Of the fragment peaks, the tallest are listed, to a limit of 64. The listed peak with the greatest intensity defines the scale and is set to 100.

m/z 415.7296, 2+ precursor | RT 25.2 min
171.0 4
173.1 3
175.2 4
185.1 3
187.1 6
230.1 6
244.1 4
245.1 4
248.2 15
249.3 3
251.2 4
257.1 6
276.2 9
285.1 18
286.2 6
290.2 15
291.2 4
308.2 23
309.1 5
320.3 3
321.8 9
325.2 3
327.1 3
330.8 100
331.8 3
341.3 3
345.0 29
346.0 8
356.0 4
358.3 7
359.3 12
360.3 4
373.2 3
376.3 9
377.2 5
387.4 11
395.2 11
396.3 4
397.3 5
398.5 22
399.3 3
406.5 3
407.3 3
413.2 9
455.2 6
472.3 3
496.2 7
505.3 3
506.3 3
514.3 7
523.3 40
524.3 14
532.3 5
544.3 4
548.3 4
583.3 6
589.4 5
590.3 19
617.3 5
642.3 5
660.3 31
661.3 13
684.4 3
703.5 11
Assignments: 230.1 [y2-H2O+], 248.2 [y2+], 290.2 [b3-H2O+], 308.2 [b3+], 330.8 [y5++], 358.3 [y3-H2O+], 359.3 [y3-NH3+], 360.3 [y3-NH3+ iso1], 376.3 [y3+], 387.4 [y6++], 455.2 [b4+], 505.3 [y4-H2O+], 523.3 [y4+], 524.3 [y4+ iso1], 583.3 [b5+], 642.3 [y5-H2O+], 660.3 [y5+], 661.3 [y5+ iso1], 684.4 [b6+]
Top candidate: GLHFQTK 0.99
Mods: none; Formula: C38H59N11O10; Mass error: +0.0 ppm; Cleavages seen: 6 of 6; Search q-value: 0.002; Order taken from the database: none

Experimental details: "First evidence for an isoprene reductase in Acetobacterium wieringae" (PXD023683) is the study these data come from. Enzyme used for proteolysis: trypsin. Recorded with HCD fragmentation (instrument: Orbitrap Fusion Lumos). Fragment tolerance: 0.5 m/z.